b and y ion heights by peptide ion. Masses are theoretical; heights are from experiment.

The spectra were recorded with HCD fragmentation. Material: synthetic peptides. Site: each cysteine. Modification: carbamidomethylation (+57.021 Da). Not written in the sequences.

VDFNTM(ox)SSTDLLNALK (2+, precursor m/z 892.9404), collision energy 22
peak_mz 147.113 | height 0.20 | assignment y(1)
peak_mz 215.103 | height 0.07 | assignment b(2)
peak_mz 260.197 | height 0.23 | assignment y(2)
peak_mz 331.234 | height 0.21 | assignment y(3)
peak_mz 362.171 | height 0.14 | assignment b(3)
peak_mz 445.277 | height 0.49 | assignment y(4)
peak_mz 476.214 | height 0.27 | assignment b(4)
peak_mz 558.361 | height 0.24 | assignment y(5)
peak_mz 577.262 | height 0.21 | assignment b(5)
peak_mz 604.813 | height 0.05 | assignment y(11)^2
peak_mz 655.337 | height 0.19 | assignment y(12)^2
peak_mz 671.445 | height 0.16 | assignment y(6)
peak_mz 712.359 | height 0.29 | assignment y(13)^2
peak_mz 724.297 | height 0.23 | assignment b(6)
peak_mz 785.893 | height 1.00 | assignment y(14)^2
peak_mz 786.472 | height 0.10 | assignment y(7)
peak_mz 811.329 | height 0.10 | assignment b(7)
peak_mz 843.406 | height 0.18 | assignment y(15)^2
peak_mz 887.520 | height 0.30 | assignment y(8)
peak_mz 898.361 | height 0.04 | assignment b(8)
peak_mz 974.552 | height 0.46 | assignment y(9)
peak_mz 999.409 | height 0.03 | assignment b(9)
peak_mz 1061.584 | height 0.86 | assignment y(10)
peak_mz 1114.436 | height 0.07 | assignment b(10)
peak_mz 1208.619 | height 0.61 | assignment y(11)
peak_mz 1227.520 | height 0.08 | assignment b(11)
peak_mz 1309.667 | height 0.52 | assignment y(12)
peak_mz 1340.604 | height 0.15 | assignment b(12)
peak_mz 1423.710 | height 0.21 | assignment y(13)
peak_mz 1454.647 | height 0.07 | assignment b(13)
peak_mz 1525.684 | height 0.11 | assignment b(14)
peak_mz 1570.778 | height 0.03 | assignment y(14)
peak_mz 1638.768 | height 0.10 | assignment b(15)

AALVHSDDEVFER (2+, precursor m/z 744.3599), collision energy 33
peak_mz 143.081 | height 0.09 | assignment b(2)
peak_mz 175.119 | height 0.20 | assignment y(1)
peak_mz 256.166 | height 0.77 | assignment b(3)
peak_mz 304.162 | height 0.03 | assignment y(2)
peak_mz 355.234 | height 0.08 | assignment b(4)
peak_mz 451.230 | height 0.06 | assignment y(3)
peak_mz 492.293 | height 0.15 | assignment b(5)
peak_mz 550.298 | height 0.10 | assignment y(4)
peak_mz 567.247 | height 0.99 | assignment y(9)^2
peak_mz 579.325 | height 0.04 | assignment b(6)
peak_mz 616.781 | height 0.19 | assignment y(10)^2
peak_mz 673.323 | height 0.10 | assignment y(11)^2
peak_mz 679.341 | height 0.24 | assignment y(5)
peak_mz 694.352 | height 0.02 | assignment b(7)
peak_mz 708.841 | height 0.06 | assignment y(12)^2
peak_mz 794.368 | height 0.20 | assignment y(6)
peak_mz 809.379 | height 0.03 | assignment b(8)
peak_mz 909.395 | height 0.22 | assignment y(7)
peak_mz 938.421 | height 0.04 | assignment b(9)
peak_mz 996.427 | height 1.00 | assignment y(8)
peak_mz 1037.490 | height 0.03 | assignment b(10)
peak_mz 1133.486 | height 0.90 | assignment y(9)
peak_mz 1184.558 | height 0.01 | assignment b(11)
peak_mz 1232.554 | height 0.18 | assignment y(10)
peak_mz 1313.601 | height 0.01 | assignment b(12)
peak_mz 1345.638 | height 0.03 | assignment y(11)

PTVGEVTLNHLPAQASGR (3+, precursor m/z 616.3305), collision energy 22
peak_mz 199.108 | height 0.18 | assignment b(2)
peak_mz 298.176 | height 0.06 | assignment b(3)
peak_mz 343.683 | height 0.09 | assignment y(7)^2
peak_mz 355.198 | height 0.01 | assignment b(4)
peak_mz 400.225 | height 0.05 | assignment y(8)^2
peak_mz 468.754 | height 0.04 | assignment y(9)^2
peak_mz 484.240 | height 0.02 | assignment b(5)
peak_mz 518.268 | height 0.01 | assignment y(5)
peak_mz 524.775 | height 0.64 | assignment b(10)^2
peak_mz 525.776 | height 0.02 | assignment y(10)^2
peak_mz 581.317 | height 0.84 | assignment b(11)^2
peak_mz 582.318 | height 0.07 | assignment y(11)^2
peak_mz 583.309 | height 0.02 | assignment b(6)
peak_mz 589.305 | height 0.02 | assignment y(6)
peak_mz 632.841 | height 0.09 | assignment y(12)^2
peak_mz 682.376 | height 0.15 | assignment y(13)^2
peak_mz 686.358 | height 1.00 | assignment y(7)
peak_mz 746.897 | height 0.08 | assignment y(14)^2
peak_mz 775.408 | height 0.54 | assignment y(15)^2
peak_mz 799.442 | height 0.07 | assignment y(8)
peak_mz 824.942 | height 0.87 | assignment y(16)^2
peak_mz 875.466 | height 0.29 | assignment y(17)^2
peak_mz 911.483 | height 0.04 | assignment b(9)
peak_mz 1048.542 | height 0.05 | assignment b(10)
peak_mz 1050.544 | height 0.01 | assignment y(10)
peak_mz 1161.626 | height 0.04 | assignment b(11)

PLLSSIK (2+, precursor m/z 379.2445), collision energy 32
peak_mz 147.113 | height 0.53 | assignment y(1)
peak_mz 211.144 | height 0.56 | assignment b(2)
peak_mz 260.197 | height 0.27 | assignment y(2)
peak_mz 324.228 | height 0.11 | assignment b(3)
peak_mz 347.229 | height 0.24 | assignment y(3)
peak_mz 411.260 | height 0.04 | assignment b(4)
peak_mz 434.261 | height 0.57 | assignment y(4)
peak_mz 498.292 | height 0.04 | assignment b(5)
peak_mz 547.345 | height 1.00 | assignment y(5)
peak_mz 660.429 | height 0.82 | assignment y(6)

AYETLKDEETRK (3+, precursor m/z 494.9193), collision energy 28
peak_mz 147.113 | height 0.02 | assignment y(1)
peak_mz 202.634 | height 0.01 | assignment y(3)^2
peak_mz 235.108 | height 0.20 | assignment b(2)
peak_mz 267.156 | height 0.01 | assignment y(4)^2
peak_mz 331.677 | height 0.04 | assignment y(5)^2
peak_mz 364.150 | height 0.02 | assignment b(3)
peak_mz 389.190 | height 0.02 | assignment y(6)^2
peak_mz 404.262 | height 0.03 | assignment y(3)
peak_mz 453.238 | height 0.07 | assignment y(7)^2
peak_mz 475.727 | height 0.02 | assignment b(8)^2
peak_mz 509.780 | height 0.07 | assignment y(8)^2
peak_mz 533.304 | height 0.02 | assignment y(4)
peak_mz 560.304 | height 0.32 | assignment y(9)^2
peak_mz 624.825 | height 1.00 | assignment y(10)^2
peak_mz 662.347 | height 0.03 | assignment y(5)
peak_mz 706.357 | height 0.24 | assignment y(11)^2
peak_mz 777.374 | height 0.06 | assignment y(6)
peak_mz 821.404 | height 0.01 | assignment b(7)
peak_mz 905.469 | height 0.02 | assignment y(7)
peak_mz 1018.553 | height 0.01 | assignment y(8)

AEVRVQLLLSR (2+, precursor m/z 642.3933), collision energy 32
peak_mz 175.119 | height 0.13 | assignment y(1)
peak_mz 201.087 | height 0.06 | assignment b(2)
peak_mz 262.151 | height 0.03 | assignment y(2)
peak_mz 300.155 | height 0.01 | assignment b(3)
peak_mz 342.195 | height 0.01 | assignment b(6)^2
peak_mz 375.235 | height 0.02 | assignment y(3)
peak_mz 398.737 | height 0.02 | assignment b(7)^2
peak_mz 455.279 | height 0.01 | assignment b(8)^2
peak_mz 456.257 | height 0.03 | assignment b(4)
peak_mz 488.319 | height 0.03 | assignment y(4)
peak_mz 492.819 | height 0.01 | assignment y(8)^2
peak_mz 511.821 | height 0.01 | assignment b(9)^2
peak_mz 542.353 | height 1.00 | assignment y(9)^2
peak_mz 555.325 | height 0.01 | assignment b(5)
peak_mz 601.403 | height 0.04 | assignment y(5)
peak_mz 606.875 | height 0.01 | assignment y(10)^2
peak_mz 683.383 | height 0.02 | assignment b(6)
peak_mz 729.462 | height 0.07 | assignment y(6)
peak_mz 796.468 | height 0.05 | assignment b(7)
peak_mz 828.530 | height 0.09 | assignment y(7)
peak_mz 909.552 | height 0.08 | assignment b(8)
peak_mz 1022.636 | height 0.05 | assignment b(9)
peak_mz 1109.668 | height 0.05 | assignment b(10)

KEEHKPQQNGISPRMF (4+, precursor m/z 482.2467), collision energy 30
peak_mz 166.086 | height 0.14 | assignment y(1)
peak_mz 258.145 | height 0.02 | assignment b(2)
peak_mz 262.627 | height 0.01 | assignment b(4)^2
peak_mz 275.644 | height 0.12 | assignment y(4)^2
peak_mz 297.127 | height 0.01 | assignment y(2)
peak_mz 319.160 | height 0.08 | assignment y(5)^2
peak_mz 326.674 | height 0.02 | assignment b(5)^2
peak_mz 373.856 | height 0.01 | assignment b(9)^3
peak_mz 387.187 | height 0.10 | assignment b(3)
peak_mz 392.863 | height 0.05 | assignment b(10)^3
peak_mz 439.230 | height 0.02 | assignment b(7)^2
peak_mz 453.228 | height 0.06 | assignment y(3)
peak_mz 459.569 | height 0.06 | assignment b(12)^3
peak_mz 503.259 | height 0.04 | assignment b(8)^2
peak_mz 524.246 | height 0.10 | assignment b(4)
peak_mz 543.953 | height 0.01 | assignment b(14)^3
peak_mz 550.281 | height 0.64 | assignment y(4)
peak_mz 560.281 | height 0.04 | assignment b(9)^2
peak_mz 587.634 | height 0.01 | assignment b(15)^3
peak_mz 588.791 | height 0.74 | assignment b(10)^2
peak_mz 589.293 | height 0.45 | assignment y(10)^2
peak_mz 637.313 | height 1.00 | assignment y(5)
peak_mz 645.333 | height 0.11 | assignment b(11)^2
peak_mz 652.341 | height 0.04 | assignment b(5)
peak_mz 750.397 | height 0.03 | assignment y(6)
peak_mz 807.418 | height 0.01 | assignment y(7)
peak_mz 877.453 | height 0.01 | assignment b(7)

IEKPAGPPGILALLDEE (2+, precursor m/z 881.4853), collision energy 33
peak_mz 148.060 | height 0.55 | assignment y(1)
peak_mz 243.134 | height 0.48 | assignment b(2)
peak_mz 277.103 | height 0.65 | assignment y(2)
peak_mz 371.229 | height 0.18 | assignment b(3)
peak_mz 392.130 | height 0.67 | assignment y(3)
peak_mz 424.237 | height 0.08 | assignment b(9)^2
peak_mz 480.779 | height 0.42 | assignment b(10)^2
peak_mz 505.214 | height 0.52 | assignment y(4)
peak_mz 537.321 | height 0.43 | assignment b(11)^2
peak_mz 539.319 | height 0.22 | assignment b(5)
peak_mz 572.840 | height 0.86 | assignment b(12)^2
peak_mz 596.340 | height 0.33 | assignment b(6)
peak_mz 618.298 | height 0.26 | assignment y(5)
peak_mz 629.382 | height 0.28 | assignment b(13)^2
peak_mz 685.924 | height 0.04 | assignment b(14)^2
peak_mz 689.335 | height 0.13 | assignment y(6)
peak_mz 693.393 | height 0.12 | assignment b(7)
peak_mz 743.437 | height 0.18 | assignment b(15)^2
peak_mz 802.419 | height 0.08 | assignment y(7)
peak_mz 807.959 | height 0.04 | assignment b(16)^2
peak_mz 847.467 | height 0.27 | assignment b(9)
peak_mz 960.551 | height 0.73 | assignment b(10)
peak_mz 1069.578 | height 0.09 | assignment y(10)
peak_mz 1073.635 | height 0.57 | assignment b(11)
peak_mz 1144.672 | height 1.00 | assignment b(12)
peak_mz 1166.630 | height 0.25 | assignment y(11)
peak_mz 1223.652 | height 0.09 | assignment y(12)
peak_mz 1257.757 | height 0.81 | assignment b(13)
peak_mz 1370.841 | height 0.35 | assignment b(14)
peak_mz 1391.742 | height 0.21 | assignment y(14)
peak_mz 1485.868 | height 0.33 | assignment b(15)
peak_mz 1519.837 | height 0.09 | assignment y(15)
peak_mz 1614.910 | height 0.02 | assignment b(16)
peak_mz 1648.879 | height 0.02 | assignment y(16)

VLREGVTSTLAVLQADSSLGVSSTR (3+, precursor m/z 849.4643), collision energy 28
peak_mz 175.119 | height 0.05 | assignment y(1)
peak_mz 213.160 | height 0.05 | assignment b(2)
peak_mz 276.167 | height 0.06 | assignment y(2)
peak_mz 363.199 | height 0.22 | assignment y(3)
peak_mz 369.261 | height 0.04 | assignment b(3)
peak_mz 450.231 | height 0.70 | assignment y(4)
peak_mz 472.264 | height 0.12 | assignment b(9)^2
peak_mz 528.806 | height 0.26 | assignment b(10)^2
peak_mz 549.299 | height 0.17 | assignment y(5)
peak_mz 555.325 | height 0.23 | assignment b(5)
peak_mz 564.325 | height 1.00 | assignment b(11)^2
peak_mz 604.299 | height 0.06 | assignment y(12)^2
peak_mz 606.321 | height 0.75 | assignment y(6)
peak_mz 613.859 | height 0.50 | assignment b(12)^2
peak_mz 654.393 | height 0.10 | assignment b(6)
peak_mz 660.841 | height 0.07 | assignment y(13)^2
peak_mz 670.401 | height 0.16 | assignment b(13)^2
peak_mz 710.376 | height 0.02 | assignment y(14)^2
peak_mz 719.405 | height 0.28 | assignment y(7)
peak_mz 734.430 | height 0.12 | assignment b(14)^2
peak_mz 755.441 | height 0.07 | assignment b(7)
peak_mz 769.949 | height 0.25 | assignment b(15)^2
peak_mz 806.437 | height 0.32 | assignment y(8)
peak_mz 827.462 | height 0.08 | assignment b(16)^2
peak_mz 842.473 | height 0.04 | assignment b(8)
peak_mz 870.978 | height 0.04 | assignment b(17)^2
peak_mz 893.469 | height 0.42 | assignment y(9)
peak_mz 896.476 | height 0.04 | assignment y(18)^2
peak_mz 943.521 | height 0.12 | assignment b(9)
peak_mz 999.547 | height 0.03 | assignment b(20)^2
peak_mz 1008.496 | height 0.75 | assignment y(10)
peak_mz 1056.605 | height 0.14 | assignment b(10)
peak_mz 1079.533 | height 0.83 | assignment y(11)
peak_mz 1127.642 | height 0.55 | assignment b(11)
peak_mz 1207.591 | height 0.66 | assignment y(12)
peak_mz 1226.710 | height 0.55 | assignment b(12)
peak_mz 1320.675 | height 0.33 | assignment y(13)
peak_mz 1339.794 | height 0.26 | assignment b(13)
peak_mz 1419.744 | height 0.07 | assignment y(14)
peak_mz 1467.853 | height 0.04 | assignment b(14)
peak_mz 1490.781 | height 0.04 | assignment y(15)

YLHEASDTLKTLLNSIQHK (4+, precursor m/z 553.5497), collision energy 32
peak_mz 147.113 | height 0.19 | assignment y(1)
peak_mz 263.161 | height 0.08 | assignment y(4)^2
peak_mz 277.155 | height 0.15 | assignment b(2)
peak_mz 284.172 | height 0.48 | assignment y(2)
peak_mz 306.677 | height 0.27 | assignment y(5)^2
peak_mz 363.698 | height 0.19 | assignment y(6)^2
peak_mz 394.572 | height 0.03 | assignment y(10)^3
peak_mz 408.680 | height 0.08 | assignment b(7)^2
peak_mz 412.230 | height 0.53 | assignment y(3)
peak_mz 414.214 | height 0.53 | assignment b(3)
peak_mz 420.240 | height 0.09 | assignment y(7)^2
peak_mz 420.547 | height 0.03 | assignment b(11)^3
peak_mz 432.266 | height 0.04 | assignment y(11)^3
peak_mz 459.204 | height 0.05 | assignment b(8)^2
peak_mz 465.949 | height 0.11 | assignment y(12)^3
peak_mz 476.782 | height 0.07 | assignment y(8)^2
peak_mz 525.314 | height 0.49 | assignment y(4)
peak_mz 527.306 | height 0.17 | assignment y(9)^2
peak_mz 543.256 | height 0.27 | assignment b(4)
peak_mz 562.961 | height 0.03 | assignment b(15)^3
peak_mz 579.793 | height 0.11 | assignment b(10)^2
peak_mz 591.354 | height 0.39 | assignment y(10)^2
peak_mz 612.346 | height 1.00 | assignment y(5)
peak_mz 614.293 | height 0.21 | assignment b(5)
peak_mz 630.317 | height 0.50 | assignment b(11)^2
peak_mz 645.681 | height 0.60 | assignment y(17)^3
peak_mz 647.896 | height 0.13 | assignment y(11)^2
peak_mz 686.859 | height 0.43 | assignment b(12)^2
peak_mz 689.029 | height 0.02 | assignment b(18)^3
peak_mz 698.420 | height 0.13 | assignment y(12)^2
peak_mz 701.325 | height 0.11 | assignment b(6)
peak_mz 726.389 | height 0.89 | assignment y(6)
peak_mz 743.401 | height 0.22 | assignment b(13)^2
peak_mz 755.933 | height 0.06 | assignment y(13)^2
peak_mz 799.449 | height 0.12 | assignment y(14)^2
peak_mz 800.422 | height 0.11 | assignment b(14)^2
peak_mz 816.352 | height 0.29 | assignment b(7)
peak_mz 834.968 | height 0.18 | assignment y(15)^2
peak_mz 839.473 | height 0.27 | assignment y(7)
peak_mz 843.938 | height 0.07 | assignment b(15)^2
peak_mz 917.400 | height 0.29 | assignment b(8)
peak_mz 952.557 | height 0.10 | assignment y(8)
peak_mz 1030.484 | height 0.34 | assignment b(9)
peak_mz 1053.605 | height 0.21 | assignment y(9)
peak_mz 1158.579 | height 0.06 | assignment b(10)
peak_mz 1181.700 | height 0.03 | assignment y(10)

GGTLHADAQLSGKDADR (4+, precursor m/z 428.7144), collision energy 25
peak_mz 115.050 | height 0.19 | assignment b(2)
peak_mz 175.119 | height 0.14 | assignment y(1)
peak_mz 216.098 | height 0.05 | assignment b(3)
peak_mz 238.609 | height 0.01 | assignment y(4)^2
peak_mz 287.819 | height 0.03 | assignment y(8)^3
peak_mz 290.146 | height 0.01 | assignment y(2)
peak_mz 302.656 | height 0.06 | assignment y(5)^2
peak_mz 331.167 | height 0.16 | assignment y(6)^2
peak_mz 354.184 | height 0.03 | assignment y(10)^3
peak_mz 361.183 | height 0.11 | assignment y(3)
peak_mz 374.683 | height 0.84 | assignment y(7)^2
peak_mz 416.206 | height 0.03 | assignment y(12)^3
peak_mz 426.204 | height 0.02 | assignment b(9)^2
peak_mz 431.225 | height 0.98 | assignment y(8)^2
peak_mz 451.225 | height 0.01 | assignment b(14)^3
peak_mz 461.892 | height 0.87 | assignment y(13)^3
peak_mz 466.241 | height 0.01 | assignment b(5)
peak_mz 476.210 | height 0.30 | assignment y(4)
peak_mz 495.254 | height 0.12 | assignment y(9)^2
peak_mz 499.587 | height 0.64 | assignment y(14)^3
peak_mz 513.246 | height 0.05 | assignment b(16)^3
peak_mz 530.773 | height 0.29 | assignment y(10)^2
peak_mz 533.269 | height 1.00 | assignment y(15)^3
peak_mz 537.278 | height 0.04 | assignment b(6)
peak_mz 552.276 | height 0.35 | assignment y(16)^3
peak_mz 588.286 | height 0.26 | assignment y(11)^2
peak_mz 604.305 | height 0.04 | assignment y(5)
peak_mz 623.805 | height 0.42 | assignment y(12)^2
peak_mz 652.305 | height 0.03 | assignment b(7)
peak_mz 661.326 | height 0.15 | assignment y(6)
peak_mz 692.334 | height 0.33 | assignment y(13)^2
peak_mz 723.342 | height 0.08 | assignment b(8)
peak_mz 748.358 | height 0.16 | assignment y(7)
peak_mz 851.401 | height 0.06 | assignment b(9)
peak_mz 861.442 | height 0.04 | assignment y(8)